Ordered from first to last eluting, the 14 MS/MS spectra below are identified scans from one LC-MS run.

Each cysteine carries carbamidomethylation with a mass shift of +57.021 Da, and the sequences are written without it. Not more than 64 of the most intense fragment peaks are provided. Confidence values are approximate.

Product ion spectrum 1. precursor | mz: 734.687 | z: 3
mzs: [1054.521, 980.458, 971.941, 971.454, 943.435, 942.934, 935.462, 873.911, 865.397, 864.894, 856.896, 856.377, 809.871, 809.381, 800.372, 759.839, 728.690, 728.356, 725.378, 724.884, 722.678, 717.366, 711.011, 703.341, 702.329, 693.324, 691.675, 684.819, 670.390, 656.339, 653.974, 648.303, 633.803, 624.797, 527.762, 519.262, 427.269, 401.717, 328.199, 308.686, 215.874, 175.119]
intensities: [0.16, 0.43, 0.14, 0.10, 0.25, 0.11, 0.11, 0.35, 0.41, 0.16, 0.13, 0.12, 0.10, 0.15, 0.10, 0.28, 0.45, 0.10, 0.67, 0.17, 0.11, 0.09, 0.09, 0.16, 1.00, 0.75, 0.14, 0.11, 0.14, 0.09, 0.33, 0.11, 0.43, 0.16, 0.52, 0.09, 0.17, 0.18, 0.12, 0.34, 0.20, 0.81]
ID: AGLGGVEVDHPDHDADERRR with an M+1 precursor (confidence 99%)
Annotation:
175.119 y1
308.686 y4++
401.717 y6++
1054.521 y8
527.762 y8++
633.803 y10++
702.329 y11++
759.839 y12++
809.381 y13++
873.911 y14++
980.458 y17++
653.974 y17+++
935.462 b10
624.797 y10-H2O++
693.324 y11-H2O++
800.372 y13-H2O++
864.894 y14-H2O++
865.397 y14-NH3++
942.934 y16-H2O++
943.435 y16-NH3++
971.454 y17-H2O++
971.941 y17-NH3++
728.356 precursor-H2O+++
728.690 precursor-H2O+++ iso1

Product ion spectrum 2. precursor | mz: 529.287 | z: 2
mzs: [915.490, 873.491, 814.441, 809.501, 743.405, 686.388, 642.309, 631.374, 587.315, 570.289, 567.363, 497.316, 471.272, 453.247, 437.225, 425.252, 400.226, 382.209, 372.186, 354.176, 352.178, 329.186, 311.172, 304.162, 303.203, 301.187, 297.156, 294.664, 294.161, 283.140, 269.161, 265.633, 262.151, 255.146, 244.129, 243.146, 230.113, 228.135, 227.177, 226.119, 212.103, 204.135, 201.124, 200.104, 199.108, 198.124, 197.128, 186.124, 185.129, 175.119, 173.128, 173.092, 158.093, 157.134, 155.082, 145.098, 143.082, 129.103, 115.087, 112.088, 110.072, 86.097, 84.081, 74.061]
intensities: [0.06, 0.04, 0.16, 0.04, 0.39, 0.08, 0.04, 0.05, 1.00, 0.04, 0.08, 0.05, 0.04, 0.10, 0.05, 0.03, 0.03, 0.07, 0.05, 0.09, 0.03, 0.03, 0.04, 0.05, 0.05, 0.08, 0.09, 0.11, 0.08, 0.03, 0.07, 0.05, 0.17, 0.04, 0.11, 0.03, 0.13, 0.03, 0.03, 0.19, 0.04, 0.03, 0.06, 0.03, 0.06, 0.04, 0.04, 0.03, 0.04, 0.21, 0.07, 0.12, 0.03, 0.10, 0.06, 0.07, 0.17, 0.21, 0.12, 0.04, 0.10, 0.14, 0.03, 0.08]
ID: AATAGVPVESR (confidence 99%)
Annotation:
175.119 y1
262.151 y2
587.315 y5
294.161 y5++
686.388 y6
743.405 y7
814.441 y8
915.490 y9
143.082 b2
244.129 b3
372.186 b5
158.093 y1-NH3
570.289 y5-NH3
226.119 b3-H2O
297.156 b4-H2O
354.176 b5-H2O
453.247 b6-H2O
115.087 a2
145.098 internal AT-CO
155.082 internal AT-H2O
173.092 internal AT
197.128 internal VP
212.103 internal TAG-H2O
228.135 internal AGV
230.113 internal TAG
74.061 imm T
112.088 imm R-NH3

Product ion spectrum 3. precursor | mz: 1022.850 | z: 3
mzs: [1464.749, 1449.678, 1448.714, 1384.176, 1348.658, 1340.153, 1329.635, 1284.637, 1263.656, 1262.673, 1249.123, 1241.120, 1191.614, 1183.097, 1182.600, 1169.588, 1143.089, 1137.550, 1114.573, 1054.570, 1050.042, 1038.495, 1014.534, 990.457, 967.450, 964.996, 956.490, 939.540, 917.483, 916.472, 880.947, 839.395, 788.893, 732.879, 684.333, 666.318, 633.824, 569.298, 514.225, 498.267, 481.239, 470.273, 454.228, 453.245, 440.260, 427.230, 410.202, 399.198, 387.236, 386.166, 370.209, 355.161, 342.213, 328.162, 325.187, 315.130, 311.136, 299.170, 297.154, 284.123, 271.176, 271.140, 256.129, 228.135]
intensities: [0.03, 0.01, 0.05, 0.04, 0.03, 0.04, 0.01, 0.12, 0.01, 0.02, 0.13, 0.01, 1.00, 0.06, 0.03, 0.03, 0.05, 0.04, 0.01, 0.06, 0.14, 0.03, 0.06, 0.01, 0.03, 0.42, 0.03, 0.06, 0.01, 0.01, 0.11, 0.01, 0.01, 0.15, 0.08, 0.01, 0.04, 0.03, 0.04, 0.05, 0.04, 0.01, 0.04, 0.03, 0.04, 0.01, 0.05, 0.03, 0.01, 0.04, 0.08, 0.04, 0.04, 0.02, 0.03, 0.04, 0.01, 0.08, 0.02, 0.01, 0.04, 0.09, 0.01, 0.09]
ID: AVGAAQADPGEAVPAPAQPTPDDEITRPPAR with an M+1 precursor (confidence 99%)
Annotation:
440.260 y4
939.540 y8
470.273 y8++
1054.570 y9
1169.588 y10
633.824 y11++
1464.749 y13
732.879 y13++
880.947 y16++
916.472 y17++
964.996 y18++
1014.534 y19++
1050.042 y20++
1114.573 y21++
1143.089 y22++
1191.614 y23++
1249.123 y24++
1284.637 y25++
1348.658 y26++
1384.176 y27++
228.135 b3
299.170 b4
370.209 b5
498.267 b6
569.298 b7
684.333 b8
967.450 b11
1038.495 b12
1137.550 b13
956.490 y18-NH3++
1182.600 y23-H2O++
1183.097 y23-NH3++
1340.153 y26-NH3++
481.239 b6-NH3
666.318 b8-H2O
271.176 a4
342.213 a5
271.140 internal AAQ
284.123 internal ADP
297.154 internal PAQ
315.130 internal QAD
328.162 internal GAAQ
355.161 internal PGEA
386.166 internal AQAD
454.228 internal PGEAV

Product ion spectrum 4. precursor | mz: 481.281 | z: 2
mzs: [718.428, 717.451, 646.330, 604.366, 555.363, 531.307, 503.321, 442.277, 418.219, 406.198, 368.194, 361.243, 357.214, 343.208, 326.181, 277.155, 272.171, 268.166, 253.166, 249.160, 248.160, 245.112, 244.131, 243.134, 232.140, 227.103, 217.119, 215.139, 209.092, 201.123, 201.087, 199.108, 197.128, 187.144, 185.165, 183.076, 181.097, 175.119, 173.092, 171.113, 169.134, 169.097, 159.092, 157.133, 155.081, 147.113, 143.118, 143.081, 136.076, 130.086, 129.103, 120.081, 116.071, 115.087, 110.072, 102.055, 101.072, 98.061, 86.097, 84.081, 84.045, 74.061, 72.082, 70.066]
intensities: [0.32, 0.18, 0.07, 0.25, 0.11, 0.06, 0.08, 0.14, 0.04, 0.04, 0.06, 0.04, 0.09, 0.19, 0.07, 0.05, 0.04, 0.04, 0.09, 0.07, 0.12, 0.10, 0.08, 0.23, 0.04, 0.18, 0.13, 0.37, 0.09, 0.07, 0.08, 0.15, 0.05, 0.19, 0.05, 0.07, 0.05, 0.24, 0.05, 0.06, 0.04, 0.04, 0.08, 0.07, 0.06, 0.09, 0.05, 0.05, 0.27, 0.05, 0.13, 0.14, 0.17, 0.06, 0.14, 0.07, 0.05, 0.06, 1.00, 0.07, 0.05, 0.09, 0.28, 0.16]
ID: LEYLVPAR with an M+1 precursor (confidence 98%)
Annotation:
175.119 y1
343.208 y3
442.277 y4
555.363 y5
718.428 y6
243.134 b2
406.198 b3
326.181 y3-NH3
215.139 a2
169.097 internal PA
169.134 internal VP-CO
197.128 internal VP
249.160 internal YL-CO
268.166 internal VPA
277.155 internal YL
70.066 imm P
72.082 imm V
84.045 imm E-H2O
86.097 imm L/I
102.055 imm E
136.076 imm Y

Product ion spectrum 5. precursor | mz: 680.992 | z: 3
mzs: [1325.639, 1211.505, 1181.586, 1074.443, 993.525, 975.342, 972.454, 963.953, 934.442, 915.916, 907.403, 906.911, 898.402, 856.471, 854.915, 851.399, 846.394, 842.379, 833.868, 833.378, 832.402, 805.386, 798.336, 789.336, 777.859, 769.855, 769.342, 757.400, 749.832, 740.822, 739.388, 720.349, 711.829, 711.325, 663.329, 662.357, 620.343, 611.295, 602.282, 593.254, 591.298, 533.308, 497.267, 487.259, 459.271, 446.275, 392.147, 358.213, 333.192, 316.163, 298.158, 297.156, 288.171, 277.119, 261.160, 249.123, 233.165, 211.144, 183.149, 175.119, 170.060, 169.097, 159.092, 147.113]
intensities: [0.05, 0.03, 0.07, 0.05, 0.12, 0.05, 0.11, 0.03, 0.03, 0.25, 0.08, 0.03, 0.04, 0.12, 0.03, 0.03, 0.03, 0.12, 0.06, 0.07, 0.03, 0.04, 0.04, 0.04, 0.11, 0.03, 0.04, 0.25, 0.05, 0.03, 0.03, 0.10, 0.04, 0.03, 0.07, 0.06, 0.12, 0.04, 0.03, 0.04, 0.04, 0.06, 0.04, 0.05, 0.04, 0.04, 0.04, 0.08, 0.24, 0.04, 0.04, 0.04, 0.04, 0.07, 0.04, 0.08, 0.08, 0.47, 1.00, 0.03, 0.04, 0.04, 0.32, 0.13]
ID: PLFEDNGSGMHVHSSLWK (confidence 99%)
Annotation:
147.113 y1
333.192 y2
446.275 y3
533.308 y4
620.343 y5
757.400 y6
856.471 y7
993.525 y8
497.267 y8++
1181.586 y10
591.298 y10++
1325.639 y12
663.329 y12++
720.349 y13++
777.859 y14++
842.379 y15++
915.916 y16++
972.454 y17++
211.144 b2
358.213 b3
487.259 b4
602.282 b5
593.254 b11++
711.325 b13++
316.163 y2-NH3
739.388 y6-H2O
711.829 y13-NH3++
769.342 y14-NH3++
833.378 y15-H2O++
833.868 y15-NH3++
906.911 y16-H2O++
907.403 y16-NH3++
963.953 y17-NH3++
789.336 b15-H2O++
183.149 a2
233.165 internal LF-CO
249.123 internal FE-CO
261.160 internal LF
277.119 internal FE
392.147 internal FED
159.092 imm W

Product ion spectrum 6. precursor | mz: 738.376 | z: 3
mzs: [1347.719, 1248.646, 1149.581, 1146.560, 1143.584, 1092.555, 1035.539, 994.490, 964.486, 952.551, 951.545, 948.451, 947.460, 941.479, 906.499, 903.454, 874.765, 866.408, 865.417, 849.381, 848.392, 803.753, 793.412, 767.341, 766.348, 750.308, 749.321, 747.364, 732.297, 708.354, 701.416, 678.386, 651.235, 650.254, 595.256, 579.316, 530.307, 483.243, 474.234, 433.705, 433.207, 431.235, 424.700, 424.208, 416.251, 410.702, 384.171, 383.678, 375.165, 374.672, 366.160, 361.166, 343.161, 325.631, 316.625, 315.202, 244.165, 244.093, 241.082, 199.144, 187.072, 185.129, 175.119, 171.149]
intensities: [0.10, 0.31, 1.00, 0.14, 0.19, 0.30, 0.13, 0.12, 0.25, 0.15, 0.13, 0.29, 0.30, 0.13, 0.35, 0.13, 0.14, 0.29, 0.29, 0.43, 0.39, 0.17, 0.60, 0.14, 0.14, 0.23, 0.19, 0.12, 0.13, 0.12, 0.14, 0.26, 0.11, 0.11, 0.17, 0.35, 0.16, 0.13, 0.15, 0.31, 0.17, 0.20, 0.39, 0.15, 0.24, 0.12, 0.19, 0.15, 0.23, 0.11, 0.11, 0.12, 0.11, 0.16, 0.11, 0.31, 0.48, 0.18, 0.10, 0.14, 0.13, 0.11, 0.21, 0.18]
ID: QEGN[Deamidated]HTVVVVGGEIDVYTAPK (confidence 90%)
Annotation:
244.165 y2
315.202 y3
416.251 y4
579.316 y5
678.386 y6
793.412 y7
906.499 y8
1035.539 y9
1092.555 y10
1149.581 y11
1248.646 y12
1347.719 y13
767.341 b7
384.171 b7++
866.408 b8
433.705 b8++
483.243 b9++
941.479 y18-NH3++
241.082 b2-NH3
650.254 b6-H2O
651.235 b6-NH3
325.631 b6-H2O++
749.321 b7-H2O
750.308 b7-NH3
375.165 b7-H2O++
848.392 b8-H2O
849.381 b8-NH3
424.700 b8-H2O++
947.460 b9-H2O
948.451 b9-NH3
474.234 b9-H2O++
171.149 internal VV-CO
187.072 internal EG
199.144 internal VV
244.093 internal GGE
343.161 internal VGGE
433.207 internal YTAP

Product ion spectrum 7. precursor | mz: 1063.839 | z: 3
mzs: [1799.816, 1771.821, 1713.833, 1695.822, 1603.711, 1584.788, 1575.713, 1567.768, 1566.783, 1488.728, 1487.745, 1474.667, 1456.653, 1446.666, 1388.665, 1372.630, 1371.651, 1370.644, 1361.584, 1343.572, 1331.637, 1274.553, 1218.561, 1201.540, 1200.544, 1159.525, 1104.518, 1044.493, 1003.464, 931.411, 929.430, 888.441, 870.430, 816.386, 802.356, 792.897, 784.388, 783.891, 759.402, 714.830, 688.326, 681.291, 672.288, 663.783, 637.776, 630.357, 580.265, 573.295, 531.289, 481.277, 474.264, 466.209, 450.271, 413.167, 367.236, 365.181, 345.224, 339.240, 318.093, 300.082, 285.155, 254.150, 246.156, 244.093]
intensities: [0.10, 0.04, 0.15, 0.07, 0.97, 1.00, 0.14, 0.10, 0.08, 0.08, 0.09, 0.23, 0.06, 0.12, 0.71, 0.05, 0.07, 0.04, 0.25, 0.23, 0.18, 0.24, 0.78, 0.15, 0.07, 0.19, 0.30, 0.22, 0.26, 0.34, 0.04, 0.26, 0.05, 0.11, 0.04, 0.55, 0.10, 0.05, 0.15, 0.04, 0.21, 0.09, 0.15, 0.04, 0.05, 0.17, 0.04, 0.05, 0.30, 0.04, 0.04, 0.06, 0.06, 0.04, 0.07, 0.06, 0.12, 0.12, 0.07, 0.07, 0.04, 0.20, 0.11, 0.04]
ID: LRDSTDQDIDDSIEPVGINTDEEVGEVAR with an M+2 precursor (confidence 99%)
Annotation:
246.156 y2
345.224 y3
474.264 y4
531.289 y5
630.357 y6
759.402 y7
888.441 y8
1003.464 y9
1104.518 y10
1218.561 y11
1331.637 y12
1388.665 y13
1487.745 y14
1584.788 y15
792.897 y15++
1713.833 y16
573.295 b5
688.326 b6
816.386 b7
931.411 b8
466.209 b8++
1044.493 b9
1159.525 b10
580.265 b10++
1274.553 b11
637.776 b11++
1361.584 b12
681.291 b12++
1474.667 b13
1603.711 b14
802.356 b14++
1799.816 b16
870.430 y8-H2O
1200.544 y11-H2O
1201.540 y11-NH3
1370.644 y13-H2O
1371.651 y13-NH3
1566.783 y15-H2O
1567.768 y15-NH3
783.891 y15-H2O++
784.388 y15-NH3++
1695.822 y16-H2O
1343.572 b12-H2O
672.288 b12-H2O++
1456.653 b13-H2O
1446.666 a13
1575.713 a14
244.093 internal DQ
254.150 internal PVG
285.155 internal GIN
300.082 internal DDS-H2O
318.093 internal DDS
367.236 internal PVGI
481.277 internal PVGIN

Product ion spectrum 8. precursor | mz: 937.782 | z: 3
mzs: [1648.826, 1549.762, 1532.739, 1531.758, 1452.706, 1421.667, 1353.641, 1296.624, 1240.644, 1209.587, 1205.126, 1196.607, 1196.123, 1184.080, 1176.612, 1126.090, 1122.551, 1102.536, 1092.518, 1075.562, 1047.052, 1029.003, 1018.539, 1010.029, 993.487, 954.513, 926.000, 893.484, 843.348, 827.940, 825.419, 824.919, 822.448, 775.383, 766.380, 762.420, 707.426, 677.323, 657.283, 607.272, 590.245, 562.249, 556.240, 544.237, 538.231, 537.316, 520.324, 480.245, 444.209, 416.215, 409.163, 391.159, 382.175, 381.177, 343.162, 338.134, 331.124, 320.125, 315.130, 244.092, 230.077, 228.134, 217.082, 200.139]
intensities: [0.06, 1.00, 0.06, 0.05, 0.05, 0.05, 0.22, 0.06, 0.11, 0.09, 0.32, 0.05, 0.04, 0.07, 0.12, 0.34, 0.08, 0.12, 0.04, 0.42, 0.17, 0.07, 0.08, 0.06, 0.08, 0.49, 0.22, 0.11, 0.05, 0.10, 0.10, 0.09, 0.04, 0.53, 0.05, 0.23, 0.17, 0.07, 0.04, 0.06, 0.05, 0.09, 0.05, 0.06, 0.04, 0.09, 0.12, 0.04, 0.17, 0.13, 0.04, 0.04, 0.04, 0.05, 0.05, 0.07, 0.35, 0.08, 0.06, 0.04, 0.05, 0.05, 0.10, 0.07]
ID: TDNLYFASSYVPVGSSGGDADAVAYRK with an M+1 precursor (confidence 99%)
Annotation:
537.316 y4
707.426 y6
822.448 y7
893.484 y8
1122.551 y11
1209.587 y12
1296.624 y13
1353.641 y14
677.323 y14++
1452.706 y15
1549.762 y16
775.383 y16++
1648.826 y17
824.919 y17++
993.487 y20++
1029.003 y21++
1102.536 y22++
1184.080 y23++
217.082 b2
331.124 b3
444.209 b4
607.272 b5
1531.758 y16-H2O
1532.739 y16-NH3
766.380 y16-H2O++
590.245 b5-NH3
416.215 a4
200.139 internal NL-CO
228.134 internal NL
230.077 internal DN
244.092 internal GDA
320.125 internal SSY-H2O
338.134 internal SSY
343.162 internal DNL
382.175 internal YFA
825.419 y17++ iso1

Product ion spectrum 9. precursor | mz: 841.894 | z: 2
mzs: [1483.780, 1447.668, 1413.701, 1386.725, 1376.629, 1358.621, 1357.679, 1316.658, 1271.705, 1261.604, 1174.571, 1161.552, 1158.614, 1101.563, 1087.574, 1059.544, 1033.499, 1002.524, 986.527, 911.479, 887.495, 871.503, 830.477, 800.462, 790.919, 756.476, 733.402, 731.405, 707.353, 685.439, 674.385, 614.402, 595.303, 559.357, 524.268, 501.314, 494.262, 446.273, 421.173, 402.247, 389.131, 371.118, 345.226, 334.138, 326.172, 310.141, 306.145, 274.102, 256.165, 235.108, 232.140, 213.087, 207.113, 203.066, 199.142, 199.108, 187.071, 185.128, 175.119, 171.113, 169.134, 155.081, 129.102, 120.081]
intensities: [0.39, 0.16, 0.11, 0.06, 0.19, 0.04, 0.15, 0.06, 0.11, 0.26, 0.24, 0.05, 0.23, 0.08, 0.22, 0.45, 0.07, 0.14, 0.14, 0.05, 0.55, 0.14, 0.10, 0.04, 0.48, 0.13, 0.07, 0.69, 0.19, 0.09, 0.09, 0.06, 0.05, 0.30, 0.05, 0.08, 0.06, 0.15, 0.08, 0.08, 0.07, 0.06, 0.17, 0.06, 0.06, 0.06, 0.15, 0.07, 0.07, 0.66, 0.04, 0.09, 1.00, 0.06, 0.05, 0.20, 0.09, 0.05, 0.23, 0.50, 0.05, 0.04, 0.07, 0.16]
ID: SFADSDGDGVGDLTGLR with an M+1 precursor (confidence 99%)
Annotation:
175.119 y1
345.226 y3
446.273 y4
559.357 y5
674.385 y6
731.405 y7
830.477 y8
887.495 y9
1002.524 y10
1059.544 y11
1174.571 y12
1261.604 y13
1376.629 y14
1447.668 y15
235.108 b2
306.145 b3
421.173 b4
1358.621 y14-H2O
207.113 a2
171.113 internal GL
187.071 internal AD
203.066 internal DS
274.102 internal ADS
334.138 internal FAD
389.131 internal ADSD
120.081 imm F

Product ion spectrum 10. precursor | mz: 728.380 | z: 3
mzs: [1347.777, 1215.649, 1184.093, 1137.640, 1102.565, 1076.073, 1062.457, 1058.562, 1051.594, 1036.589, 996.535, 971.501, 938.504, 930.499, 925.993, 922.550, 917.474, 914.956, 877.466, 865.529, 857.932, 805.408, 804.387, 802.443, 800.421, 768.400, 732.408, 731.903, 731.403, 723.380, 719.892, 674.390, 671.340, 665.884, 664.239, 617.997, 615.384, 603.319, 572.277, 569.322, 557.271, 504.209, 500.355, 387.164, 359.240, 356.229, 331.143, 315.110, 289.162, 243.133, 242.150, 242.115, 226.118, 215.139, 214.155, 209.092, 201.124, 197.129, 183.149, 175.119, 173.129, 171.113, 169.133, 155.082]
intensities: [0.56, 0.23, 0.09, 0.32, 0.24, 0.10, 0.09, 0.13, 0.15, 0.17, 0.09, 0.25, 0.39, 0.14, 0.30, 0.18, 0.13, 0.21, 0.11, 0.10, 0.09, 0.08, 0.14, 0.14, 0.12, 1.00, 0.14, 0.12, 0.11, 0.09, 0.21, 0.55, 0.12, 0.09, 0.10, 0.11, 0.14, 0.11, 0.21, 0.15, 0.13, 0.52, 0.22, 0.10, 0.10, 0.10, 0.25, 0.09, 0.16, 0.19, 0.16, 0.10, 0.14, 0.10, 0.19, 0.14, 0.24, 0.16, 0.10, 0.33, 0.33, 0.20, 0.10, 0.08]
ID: AVCPGSFDPITNGHLDIVIR with an M+2 precursor (confidence 99%)
Annotation:
175.119 y1
500.355 y4
615.384 y5
865.529 y7
922.550 y8
1036.589 y9
1137.640 y10
569.322 y10++
1347.777 y12
674.390 y12++
731.903 y13++
877.466 y16++
925.993 y17++
171.113 b2
331.143 b3
665.884 y12-NH3++
917.474 y17-NH3++
242.115 internal PGS
315.110 internal CPG
504.209 internal PGSFD
732.408 y13++ iso1

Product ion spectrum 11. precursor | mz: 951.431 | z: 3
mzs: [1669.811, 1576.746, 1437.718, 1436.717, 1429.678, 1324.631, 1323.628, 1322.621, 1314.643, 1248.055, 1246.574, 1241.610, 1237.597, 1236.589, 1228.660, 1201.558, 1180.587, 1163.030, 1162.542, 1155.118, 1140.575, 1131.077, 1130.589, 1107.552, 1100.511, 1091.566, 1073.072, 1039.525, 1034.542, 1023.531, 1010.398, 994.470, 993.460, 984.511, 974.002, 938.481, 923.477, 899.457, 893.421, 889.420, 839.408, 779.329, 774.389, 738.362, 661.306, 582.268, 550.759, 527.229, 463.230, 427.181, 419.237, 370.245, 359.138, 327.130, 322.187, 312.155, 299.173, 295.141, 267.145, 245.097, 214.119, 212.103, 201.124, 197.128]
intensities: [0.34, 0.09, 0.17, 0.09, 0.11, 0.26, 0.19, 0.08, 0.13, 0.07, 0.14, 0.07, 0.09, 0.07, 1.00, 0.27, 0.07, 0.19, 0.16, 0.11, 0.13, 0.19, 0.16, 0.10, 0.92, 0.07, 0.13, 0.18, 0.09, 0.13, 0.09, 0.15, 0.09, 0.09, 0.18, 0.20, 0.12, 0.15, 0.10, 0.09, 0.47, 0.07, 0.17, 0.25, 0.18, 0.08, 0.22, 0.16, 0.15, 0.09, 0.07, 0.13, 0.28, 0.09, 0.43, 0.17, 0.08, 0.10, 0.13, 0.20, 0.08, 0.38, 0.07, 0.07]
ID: GGPM[Oxidation]PAPVDESGYFDLTPNDISHDFR with an M+2 precursor (confidence 90%)
Annotation:
322.187 y2
661.306 y5
774.389 y6
889.420 y7
1100.511 y9
550.759 y9++
1201.558 y10
1314.643 y11
1429.678 y12
1576.746 y13
1246.574 y22++
212.103 b3
359.138 b4
527.229 b6
295.141 b4-CH4SO
463.230 b6-CH4SO
312.155 internal PVD
327.130 internal PND

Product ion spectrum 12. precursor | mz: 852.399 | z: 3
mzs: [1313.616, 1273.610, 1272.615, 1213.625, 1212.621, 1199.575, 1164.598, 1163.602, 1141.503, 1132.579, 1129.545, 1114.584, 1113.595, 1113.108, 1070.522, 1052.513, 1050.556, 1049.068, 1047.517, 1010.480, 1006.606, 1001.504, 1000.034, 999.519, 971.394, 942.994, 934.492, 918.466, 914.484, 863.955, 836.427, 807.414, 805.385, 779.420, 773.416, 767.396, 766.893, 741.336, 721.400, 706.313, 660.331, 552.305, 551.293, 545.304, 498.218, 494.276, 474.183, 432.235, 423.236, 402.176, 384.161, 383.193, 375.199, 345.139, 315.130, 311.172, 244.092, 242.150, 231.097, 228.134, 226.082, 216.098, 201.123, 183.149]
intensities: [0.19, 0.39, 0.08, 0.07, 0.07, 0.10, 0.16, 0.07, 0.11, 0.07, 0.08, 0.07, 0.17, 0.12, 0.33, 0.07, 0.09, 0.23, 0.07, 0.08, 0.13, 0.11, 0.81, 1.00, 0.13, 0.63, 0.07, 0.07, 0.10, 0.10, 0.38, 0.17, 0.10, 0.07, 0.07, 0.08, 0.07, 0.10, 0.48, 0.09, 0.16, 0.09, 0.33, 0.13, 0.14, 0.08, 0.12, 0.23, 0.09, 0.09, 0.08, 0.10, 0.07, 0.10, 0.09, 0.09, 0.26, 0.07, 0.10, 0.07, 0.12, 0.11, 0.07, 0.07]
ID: TENEPAVDDVAVNEAYDGLGATFR with an M+2 precursor (confidence 99%)
Annotation:
423.236 y3
494.276 y4
551.293 y5
721.400 y7
836.427 y8
1070.522 y10
1199.575 y11
1313.616 y12
231.097 b2
345.139 b3
474.183 b4
741.336 b7
971.394 b9
1141.503 b11
1052.513 y10-H2O
228.134 internal GLG
242.150 internal LGA
315.130 internal NEA
383.193 internal PAVD
498.218 internal PAVDD

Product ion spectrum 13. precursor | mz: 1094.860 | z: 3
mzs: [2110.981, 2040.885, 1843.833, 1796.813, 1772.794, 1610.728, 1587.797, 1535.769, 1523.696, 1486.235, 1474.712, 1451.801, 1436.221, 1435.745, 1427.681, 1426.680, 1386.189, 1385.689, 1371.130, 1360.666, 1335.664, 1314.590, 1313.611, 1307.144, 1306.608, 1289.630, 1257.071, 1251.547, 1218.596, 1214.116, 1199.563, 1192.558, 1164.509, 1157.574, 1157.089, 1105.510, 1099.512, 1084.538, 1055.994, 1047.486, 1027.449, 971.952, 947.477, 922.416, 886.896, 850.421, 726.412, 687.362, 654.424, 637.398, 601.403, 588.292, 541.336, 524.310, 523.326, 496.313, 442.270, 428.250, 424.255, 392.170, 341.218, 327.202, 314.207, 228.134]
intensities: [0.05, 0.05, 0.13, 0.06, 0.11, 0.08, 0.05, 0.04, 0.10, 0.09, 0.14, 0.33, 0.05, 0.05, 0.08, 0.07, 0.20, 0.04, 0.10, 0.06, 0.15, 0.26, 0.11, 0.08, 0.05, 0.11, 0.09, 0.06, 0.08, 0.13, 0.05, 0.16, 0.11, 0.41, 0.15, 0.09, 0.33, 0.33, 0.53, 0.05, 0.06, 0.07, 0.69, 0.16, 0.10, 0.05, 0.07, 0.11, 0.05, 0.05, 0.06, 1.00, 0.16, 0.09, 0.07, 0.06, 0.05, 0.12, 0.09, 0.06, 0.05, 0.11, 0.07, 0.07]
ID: TLVNLLDEWSPAVAGCEINDHPYVPVCGR with an M+1 precursor (confidence 99%)
Annotation:
392.170 y3
588.292 y5
687.362 y6
850.421 y7
947.477 y8
1084.538 y9
1199.563 y10
1313.611 y11
1426.680 y12
1772.794 y15
886.896 y15++
1843.833 y16
922.416 y16++
971.952 y17++
2110.981 y19
1055.994 y19++
1099.512 y20++
1192.558 y21++
1257.071 y22++
1314.590 y23++
1371.130 y24++
1427.681 y25++
314.207 b3
428.250 b4
541.336 b5
654.424 b6
1047.486 y19-NH3++
523.326 b5-H2O
524.310 b5-NH3
637.398 b6-NH3
228.134 internal NL
327.202 internal LVN
341.218 internal NLL

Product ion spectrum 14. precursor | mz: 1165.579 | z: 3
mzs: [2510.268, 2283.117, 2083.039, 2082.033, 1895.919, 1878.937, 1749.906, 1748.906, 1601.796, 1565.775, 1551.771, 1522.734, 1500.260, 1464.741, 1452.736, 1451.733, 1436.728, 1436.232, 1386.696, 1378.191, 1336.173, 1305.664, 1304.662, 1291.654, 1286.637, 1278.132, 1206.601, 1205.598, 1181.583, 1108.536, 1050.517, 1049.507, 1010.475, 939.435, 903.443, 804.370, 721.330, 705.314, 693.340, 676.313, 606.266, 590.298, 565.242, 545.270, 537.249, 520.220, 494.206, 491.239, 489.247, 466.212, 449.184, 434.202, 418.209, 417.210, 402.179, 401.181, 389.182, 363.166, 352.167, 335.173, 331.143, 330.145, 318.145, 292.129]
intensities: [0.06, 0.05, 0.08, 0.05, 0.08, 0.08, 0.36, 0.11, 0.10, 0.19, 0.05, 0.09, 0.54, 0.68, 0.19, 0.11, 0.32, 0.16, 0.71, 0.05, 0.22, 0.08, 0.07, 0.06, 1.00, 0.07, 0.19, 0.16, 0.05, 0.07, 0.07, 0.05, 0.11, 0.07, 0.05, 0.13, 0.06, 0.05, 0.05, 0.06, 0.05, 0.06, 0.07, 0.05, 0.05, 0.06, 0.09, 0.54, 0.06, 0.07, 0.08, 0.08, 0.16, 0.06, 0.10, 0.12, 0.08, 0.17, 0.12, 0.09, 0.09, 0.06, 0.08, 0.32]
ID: YGAAMAGVTVPLFYRPFESSGPAIAAYVDAMNR with an M+2 precursor (confidence 99%)
Annotation:
491.239 y4
606.266 y5
939.435 y8
1010.475 y9
1291.654 y12
1522.734 y15
1286.637 y23++
1336.173 y24++
1386.696 y25++
1436.232 y26++
1464.741 y27++
1500.260 y28++
1565.775 y29++
292.129 b3
363.166 b4
494.206 b5
565.242 b6
721.330 b8
1278.132 y23-NH3++
1378.191 y25-NH3++
804.370 b9-H2O
903.443 b10-H2O
1304.662 b26-NH3++
335.173 a4
466.212 a5
537.249 a6
693.340 a8
331.143 internal GAAM
1436.728 y26++ iso1

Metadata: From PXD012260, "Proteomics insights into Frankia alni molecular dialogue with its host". Species of origin: Frankia alni ACN14a. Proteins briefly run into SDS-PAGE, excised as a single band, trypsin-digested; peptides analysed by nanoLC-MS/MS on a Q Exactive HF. Recorded for this sample: strain: ACN14a. Protease: trypsin.